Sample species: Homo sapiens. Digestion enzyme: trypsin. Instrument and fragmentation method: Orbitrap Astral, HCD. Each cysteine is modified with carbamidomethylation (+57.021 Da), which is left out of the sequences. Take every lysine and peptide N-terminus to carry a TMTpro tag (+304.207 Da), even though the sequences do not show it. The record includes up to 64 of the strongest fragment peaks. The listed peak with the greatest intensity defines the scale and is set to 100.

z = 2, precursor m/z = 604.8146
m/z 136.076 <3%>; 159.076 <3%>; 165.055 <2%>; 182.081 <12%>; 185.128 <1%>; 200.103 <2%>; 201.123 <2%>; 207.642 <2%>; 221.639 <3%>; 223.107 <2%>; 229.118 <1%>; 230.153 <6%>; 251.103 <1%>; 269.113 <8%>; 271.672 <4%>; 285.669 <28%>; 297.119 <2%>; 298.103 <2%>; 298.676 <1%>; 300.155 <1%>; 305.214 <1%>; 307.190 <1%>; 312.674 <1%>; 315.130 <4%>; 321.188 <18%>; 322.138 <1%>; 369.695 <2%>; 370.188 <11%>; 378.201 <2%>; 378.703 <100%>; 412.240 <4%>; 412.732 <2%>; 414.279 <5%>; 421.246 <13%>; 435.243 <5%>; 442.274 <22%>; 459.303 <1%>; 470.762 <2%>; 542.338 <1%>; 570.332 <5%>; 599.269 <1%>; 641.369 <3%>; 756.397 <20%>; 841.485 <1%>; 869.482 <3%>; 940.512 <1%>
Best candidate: HQADIASY
Certainty: confident
Other candidates: n/a
Mods: only the fixed ones
Molecular formula: C47[13C]7H82N12[15N]2O17
Backbone bonds with an ion: 7 of 7
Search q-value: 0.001
Protein: Neurofilament heavy polypeptide (NEFH, P12036)
Species: Homo sapiens
Ion assignments: y1 182.081; y2 269.113; b1 442.274; b2 570.332; b3 641.369; b4 756.397; b4 2+ 378.703; b5 869.482; b5 2+ 435.243; b6 940.512; b6 2+ 470.762; y2-H2O 251.103; y3-H2O 322.138; b4-H2O 2+ 369.695; b4-NH3 2+ 370.188; a1 414.279; a2 542.338; a5 841.485; internal AS 159.076; internal IA 185.128; internal QA 200.103; internal DI-CO 201.123; internal DI 229.118; internal ADI 300.155; internal QAD 315.130; imm. Y 136.076; whole tag 305.214